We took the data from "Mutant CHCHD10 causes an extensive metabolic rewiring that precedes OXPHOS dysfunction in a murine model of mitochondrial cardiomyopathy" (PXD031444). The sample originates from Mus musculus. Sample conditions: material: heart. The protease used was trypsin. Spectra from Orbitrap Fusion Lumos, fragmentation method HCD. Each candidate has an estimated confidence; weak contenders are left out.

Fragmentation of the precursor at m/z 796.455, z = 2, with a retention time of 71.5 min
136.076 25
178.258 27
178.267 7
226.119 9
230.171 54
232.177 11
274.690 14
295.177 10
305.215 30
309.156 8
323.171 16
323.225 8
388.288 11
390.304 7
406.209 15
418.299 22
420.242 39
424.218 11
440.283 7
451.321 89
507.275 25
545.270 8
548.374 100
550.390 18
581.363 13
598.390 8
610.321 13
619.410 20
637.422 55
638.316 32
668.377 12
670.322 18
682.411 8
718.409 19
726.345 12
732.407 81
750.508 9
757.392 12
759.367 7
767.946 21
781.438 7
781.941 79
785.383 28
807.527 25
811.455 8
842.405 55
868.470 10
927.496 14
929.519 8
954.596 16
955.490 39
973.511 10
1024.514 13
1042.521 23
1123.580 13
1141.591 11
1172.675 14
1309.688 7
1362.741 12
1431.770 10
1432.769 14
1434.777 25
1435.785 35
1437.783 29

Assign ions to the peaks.
305.215 [tag ion], 420.242 [b1], 451.321 [y1], 507.275 [b2], 550.390 [y2], 610.321 [a3], 619.410 [y3-18], 637.422 [y3], 638.316 [b3], 750.508 [y4], 757.392 [a4], 785.383 [b4], 807.527 [y5], 842.405 [b5], 927.496 [a6], 954.596 [y6], 955.490 [b6], 1024.514 [b7-18], 1042.521 [b7], 1123.580 [b8-18], 1141.591 [b8], 1172.675 [y8]

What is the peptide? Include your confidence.
[TMTpro]-DSMFGISVK[TMTpro], 0.99